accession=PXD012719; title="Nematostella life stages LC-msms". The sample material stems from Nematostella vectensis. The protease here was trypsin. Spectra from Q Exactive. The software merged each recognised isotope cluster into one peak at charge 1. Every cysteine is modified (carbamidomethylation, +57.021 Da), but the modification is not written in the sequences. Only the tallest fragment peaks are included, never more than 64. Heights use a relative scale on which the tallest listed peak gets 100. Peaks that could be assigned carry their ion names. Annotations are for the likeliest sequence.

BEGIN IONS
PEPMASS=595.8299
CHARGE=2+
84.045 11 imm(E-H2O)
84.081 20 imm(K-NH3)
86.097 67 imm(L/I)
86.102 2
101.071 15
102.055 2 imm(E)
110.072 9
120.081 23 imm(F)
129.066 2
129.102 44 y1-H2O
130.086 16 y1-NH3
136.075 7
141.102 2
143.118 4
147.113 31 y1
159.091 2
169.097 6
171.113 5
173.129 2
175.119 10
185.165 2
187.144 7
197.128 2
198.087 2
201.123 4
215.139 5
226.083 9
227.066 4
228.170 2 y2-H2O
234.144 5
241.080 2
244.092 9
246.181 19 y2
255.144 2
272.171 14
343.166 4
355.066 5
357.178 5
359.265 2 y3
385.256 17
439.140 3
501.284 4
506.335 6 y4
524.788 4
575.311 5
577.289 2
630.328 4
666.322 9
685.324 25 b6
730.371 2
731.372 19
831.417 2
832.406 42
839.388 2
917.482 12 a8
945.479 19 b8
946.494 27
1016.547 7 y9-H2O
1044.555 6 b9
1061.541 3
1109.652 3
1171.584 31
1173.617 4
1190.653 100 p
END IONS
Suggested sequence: REGLNDFIVK
Assignment confidence: confident, 99%
Other possibilities: n/a
Formula: C53H87N15O16 | Bonds covered: 4 of 9 | Protein: Uncharacterized protein (NEMVEDRAFT_v1g115630, A7SEW2) | Residues: 6-15 | Taxon: Nematostella vectensis